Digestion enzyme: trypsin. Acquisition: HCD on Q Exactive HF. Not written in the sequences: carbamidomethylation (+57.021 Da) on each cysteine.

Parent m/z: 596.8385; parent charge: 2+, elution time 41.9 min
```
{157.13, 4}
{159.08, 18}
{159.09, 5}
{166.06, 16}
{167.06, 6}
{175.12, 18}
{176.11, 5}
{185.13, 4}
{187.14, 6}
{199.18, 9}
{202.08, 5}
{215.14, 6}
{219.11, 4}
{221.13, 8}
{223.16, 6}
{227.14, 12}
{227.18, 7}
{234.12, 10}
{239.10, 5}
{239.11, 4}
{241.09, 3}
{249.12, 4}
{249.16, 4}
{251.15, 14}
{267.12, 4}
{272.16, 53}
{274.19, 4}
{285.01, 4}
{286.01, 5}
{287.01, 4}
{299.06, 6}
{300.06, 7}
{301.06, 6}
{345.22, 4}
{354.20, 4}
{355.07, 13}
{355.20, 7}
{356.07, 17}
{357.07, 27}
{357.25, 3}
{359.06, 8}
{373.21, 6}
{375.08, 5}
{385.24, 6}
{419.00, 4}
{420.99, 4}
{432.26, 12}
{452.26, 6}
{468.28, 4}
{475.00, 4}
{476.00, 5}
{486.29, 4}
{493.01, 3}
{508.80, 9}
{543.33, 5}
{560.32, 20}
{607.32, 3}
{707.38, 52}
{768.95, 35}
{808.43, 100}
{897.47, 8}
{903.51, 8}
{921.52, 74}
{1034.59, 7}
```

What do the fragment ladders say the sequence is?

Neutral precursor mass: 1191.662 Da, from m/z 596.8385 at charge 2+.

y ions read from the C-terminal end; the starting point is water plus a proton (19.018):
y1 175.12: +156.10 = R
y2 274.19: +99.07 = V
y3 345.22: +71.03 = A
y4 432.26: +87.04 = S
y5 560.32: +128.06 = Q
y6 707.38: +147.06 = F
y7 808.43: +101.05 = T
y8 921.52: +113.09 = L/I
y9 1034.59: +113.07 = L/I
Between the last y ion and the whole peptide (MH+): 158.08 = a gap, perhaps A + S, or G + T

The b ladder begins at 1.007 (a proton) and is read from the N-terminus:
b2 159.08: +158.07 = a gap, perhaps A + S, or G + T
b3 272.16: +113.08 = L/I
b4 385.24: +113.08 = L/I
b5 486.29: +101.05 = T

Sequence with mass gaps: [gap 158.07]LLTFQSAVR. Mass does not tell L from I, so L stands for either.

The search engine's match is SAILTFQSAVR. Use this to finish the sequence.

158.07 Da is SA, whose residues add up to 158.069.
Total: 1191.661 Da calculated, 1191.662 Da from the precursor.

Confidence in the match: 99%
Ion assignments:
157.13	int. AI-CO
159.08	b2
175.12	y1
185.13	int. AI
187.14	int. LT-CO
199.18	int. IL-CO
215.14	int. LT
221.13	int. TF-CO
227.18	int. IL
249.12	int. TF
272.16	b3
274.19	y2
345.22	y3
354.20	y6²⁺
357.25	a4
385.24	b4
432.26	y4
452.26	y8-H2O²⁺
468.28	b5-H2O
486.29	b5
508.80	y9-H2O²⁺
560.32	y5
707.38	y6
808.43	y7
903.51	y8-H2O
921.52	y8
1034.59	y9